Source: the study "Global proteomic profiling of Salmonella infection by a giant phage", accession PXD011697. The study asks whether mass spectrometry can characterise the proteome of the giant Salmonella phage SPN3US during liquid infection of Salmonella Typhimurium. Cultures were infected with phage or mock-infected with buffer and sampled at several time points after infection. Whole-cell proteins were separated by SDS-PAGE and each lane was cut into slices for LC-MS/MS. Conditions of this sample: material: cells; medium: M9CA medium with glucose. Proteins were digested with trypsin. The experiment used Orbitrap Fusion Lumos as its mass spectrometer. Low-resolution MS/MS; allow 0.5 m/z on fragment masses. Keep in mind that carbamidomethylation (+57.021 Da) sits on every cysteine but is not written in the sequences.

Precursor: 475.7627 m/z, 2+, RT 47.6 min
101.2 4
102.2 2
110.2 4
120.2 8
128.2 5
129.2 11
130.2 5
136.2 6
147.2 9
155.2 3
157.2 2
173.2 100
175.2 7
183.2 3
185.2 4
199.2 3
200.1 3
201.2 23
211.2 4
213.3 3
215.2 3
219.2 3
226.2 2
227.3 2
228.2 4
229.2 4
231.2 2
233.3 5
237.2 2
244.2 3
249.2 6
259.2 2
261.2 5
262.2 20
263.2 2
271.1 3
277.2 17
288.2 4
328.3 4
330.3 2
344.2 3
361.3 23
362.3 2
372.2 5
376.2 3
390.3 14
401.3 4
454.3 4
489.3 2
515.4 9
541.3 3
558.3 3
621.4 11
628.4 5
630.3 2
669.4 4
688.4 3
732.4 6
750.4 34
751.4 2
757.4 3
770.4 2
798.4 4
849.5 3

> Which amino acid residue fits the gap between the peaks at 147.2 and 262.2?
The gap amounts to 115.0; the matching residue is aspartate (D) at residue mass 115.0.

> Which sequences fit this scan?
* TVEFIVDK (high, 99%)

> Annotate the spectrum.
imm(F) 120.2, y1-H2O 129.2, y1 147.2, a2 173.2, b2-H2O 183.2, b2 201.2, y2-H2O 244.2, y2 262.2, b3 330.3, y3-NH3 344.2, y3 361.3, y3 isotope 362.3, y5 621.4, y6-H2O 732.4, y6 750.4, y6 isotope 751.4, y7 849.5